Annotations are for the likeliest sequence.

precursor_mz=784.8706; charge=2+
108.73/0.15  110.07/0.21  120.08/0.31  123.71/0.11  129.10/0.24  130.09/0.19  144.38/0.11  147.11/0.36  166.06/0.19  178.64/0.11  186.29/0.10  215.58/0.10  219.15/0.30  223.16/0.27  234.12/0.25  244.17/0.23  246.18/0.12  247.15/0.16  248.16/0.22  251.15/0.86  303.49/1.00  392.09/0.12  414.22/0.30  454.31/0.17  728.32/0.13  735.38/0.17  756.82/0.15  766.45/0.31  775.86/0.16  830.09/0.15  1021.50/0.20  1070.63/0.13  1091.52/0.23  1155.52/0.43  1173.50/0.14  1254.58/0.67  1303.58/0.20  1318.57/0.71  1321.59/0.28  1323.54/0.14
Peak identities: 110.07 [imm H], 129.10 [y1-H2O+], 130.09 [y1-NH3+], 147.11 [y1+], 223.16 [a2+], 246.18 [y2+], 251.15 [b2+], 414.22 [b3+], 728.32 [y13++], 735.38 [y7+], 775.86 [p-H2O++], 1091.52 [y11-CH4SO+], 1155.52 [y11+], 1254.58 [y12-CH4SO+], 1318.57 [y12+], 1323.54 [b12+]
Proposed sequence: LHYGDM[+15.9949]TDSSSLVK (confidence 90%)
Mods: oxidation on M6 | Molecular formula: C66H105N17O25S | Error: +5.0 ppm | Matched intensity: 50% | Cleavages seen: 6 of 13 | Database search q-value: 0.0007 | Source protein: GDP-mannose 4,6 dehydratase (Gmd, Q9VMW9) | Species: Drosophila melanogaster

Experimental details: This one is from Drosophila melanogaster. Sample details: material: cultured cells; medium: Schneider's Drosophila medium; time: 48 h. Proteins were cut into peptides with trypsin. MS2 spectra: HCD, acquired on Q Exactive HF.